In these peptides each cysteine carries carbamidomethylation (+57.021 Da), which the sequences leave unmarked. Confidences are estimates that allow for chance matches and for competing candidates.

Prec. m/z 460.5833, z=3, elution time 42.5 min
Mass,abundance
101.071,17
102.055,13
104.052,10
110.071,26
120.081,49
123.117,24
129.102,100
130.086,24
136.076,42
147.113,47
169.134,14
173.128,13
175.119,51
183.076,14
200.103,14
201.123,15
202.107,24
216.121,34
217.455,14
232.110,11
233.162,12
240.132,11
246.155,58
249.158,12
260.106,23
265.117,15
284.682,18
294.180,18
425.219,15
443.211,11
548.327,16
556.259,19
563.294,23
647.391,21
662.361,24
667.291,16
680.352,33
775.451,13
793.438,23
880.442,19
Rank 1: AQEYLQVCLKK
Estimated confidence: 99%
Other contenders: none
PTMs: only the fixed ones | Elemental formula: C61H102N16O18S | Calculated mass: 1378.7279 Da | Bond coverage: 5 of 10 | Protein match: E3 ubiquitin-protein ligase TRIM31 (Trim31, Q8R0K2) | Residues: 446-456 | Precursor neutral mass: 1378.728 Da
Labelled peaks: immonium Q (101.071); immonium E (102.055); y1-H2O+ (129.102); y1-NH3+ (130.086); immonium Y (136.076); y1+ (147.113); b2-NH3+ (183.076); b2+ (200.103); y4+ (548.327); y5+ (647.391); y6+ (775.451)

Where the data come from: The material is from Mus musculus. Recorded for this sample: strain: C57BL/6; material: jejunum enterocytes. The enzyme used for digestion was trypsin. MS/MS fragmentation: HCD.